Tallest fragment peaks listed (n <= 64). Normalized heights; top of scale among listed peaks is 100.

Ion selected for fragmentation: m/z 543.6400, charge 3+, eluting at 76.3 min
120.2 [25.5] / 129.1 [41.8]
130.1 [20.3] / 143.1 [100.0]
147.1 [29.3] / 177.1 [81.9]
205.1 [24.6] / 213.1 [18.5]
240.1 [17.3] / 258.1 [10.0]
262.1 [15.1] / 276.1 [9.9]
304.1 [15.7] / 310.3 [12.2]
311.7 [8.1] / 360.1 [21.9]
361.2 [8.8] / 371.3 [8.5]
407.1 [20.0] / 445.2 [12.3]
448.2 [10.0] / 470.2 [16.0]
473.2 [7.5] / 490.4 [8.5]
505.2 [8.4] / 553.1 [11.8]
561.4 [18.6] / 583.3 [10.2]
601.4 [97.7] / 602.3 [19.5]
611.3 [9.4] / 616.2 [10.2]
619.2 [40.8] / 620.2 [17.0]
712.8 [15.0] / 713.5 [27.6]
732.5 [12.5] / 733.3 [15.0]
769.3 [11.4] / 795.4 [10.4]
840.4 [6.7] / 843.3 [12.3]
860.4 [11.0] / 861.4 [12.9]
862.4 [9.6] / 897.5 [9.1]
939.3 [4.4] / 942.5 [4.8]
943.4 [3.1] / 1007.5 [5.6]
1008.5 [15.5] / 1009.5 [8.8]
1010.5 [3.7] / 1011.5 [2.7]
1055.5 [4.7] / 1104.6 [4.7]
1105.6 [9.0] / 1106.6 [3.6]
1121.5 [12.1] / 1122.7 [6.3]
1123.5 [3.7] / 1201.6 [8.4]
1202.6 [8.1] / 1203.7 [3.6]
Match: GIEKPPFQLPDFIK, very strong
Elemental formula: C79H121N17O20; Calculated mass: 1627.8974 Da; Mass error: +0.5 ppm; Matched intensity: 45%; Bonds covered: 8 of 13; Observed mass: 1627.898 Da; Order not fixed by the main ion series: G1-K4, P10-D11, F12-I13
Fragment ions: 147.1: y1, 407.1: y3, 619.2: y5, 310.3: y5++, 732.5: y6, 860.4: y7, 1007.5: y8, 1104.6: y9, 553.1: y9++, 1201.6: y10, 601.4: y10++, 311.7: b6++, 769.3: b7, 897.5: b8, 129.1: y1-H2O, 505.2: y4-NH3, 143.1: a2, 120.2: imm. F, 620.2: y5 isotope

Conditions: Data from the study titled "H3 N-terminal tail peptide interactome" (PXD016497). Material from Xenopus laevis was analysed. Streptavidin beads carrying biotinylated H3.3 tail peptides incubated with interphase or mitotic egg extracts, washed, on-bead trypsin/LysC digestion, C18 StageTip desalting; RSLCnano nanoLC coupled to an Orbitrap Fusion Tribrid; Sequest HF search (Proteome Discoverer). Sample details: material: egg extract; extract: biotinylated H3.3 N-terminal tail peptide pull-down, streptavidin beads. Peptides were produced with trypsin as the protease. Dissociation method: HCD. The fragment scans are low resolution (about ±0.5 m/z).